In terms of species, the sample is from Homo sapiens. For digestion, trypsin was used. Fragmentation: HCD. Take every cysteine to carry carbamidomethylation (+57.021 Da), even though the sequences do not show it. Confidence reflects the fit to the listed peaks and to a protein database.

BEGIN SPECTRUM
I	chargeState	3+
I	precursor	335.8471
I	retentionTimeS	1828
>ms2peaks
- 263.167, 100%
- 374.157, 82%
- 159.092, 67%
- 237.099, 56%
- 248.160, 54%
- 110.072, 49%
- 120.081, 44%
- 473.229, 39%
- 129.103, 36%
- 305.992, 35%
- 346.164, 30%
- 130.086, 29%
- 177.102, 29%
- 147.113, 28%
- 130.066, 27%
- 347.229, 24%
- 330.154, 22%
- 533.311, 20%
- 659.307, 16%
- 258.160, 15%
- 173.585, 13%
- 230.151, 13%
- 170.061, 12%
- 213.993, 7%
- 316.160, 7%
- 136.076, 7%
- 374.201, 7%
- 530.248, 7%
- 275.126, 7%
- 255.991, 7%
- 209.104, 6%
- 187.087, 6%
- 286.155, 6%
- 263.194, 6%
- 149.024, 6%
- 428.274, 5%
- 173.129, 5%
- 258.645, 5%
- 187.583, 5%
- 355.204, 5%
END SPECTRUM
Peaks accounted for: y1 +K (147.113), y2 +T (248.160), y3 +V (347.229), y4 +W (533.311), b2 +(ac)-GH (237.099), b3 +H (374.157), b3(2+) (187.583), b4 +V (473.229), b5 +W (659.307), b5(2+) (330.154), y1-H2O (129.103), y1-NH3 (130.086), y2-H2O (230.151), y4-NH3(2+) (258.645), a2 (209.104), a3 (346.164), int VW-CO (258.160), int HH (275.126), int VW (286.155), imm. H (110.072), imm. W (159.092)
Call: (ac)-GHHVWVTK
Confidence: near certain
Mods: acetylation on the N-terminus
Theoretical neutral mass: 1004.5192 Da
Protein: Large ribosomal subunit protein mL46 (MRPL46, Q9H2W6)
Location: 250-257
Species: Homo sapiens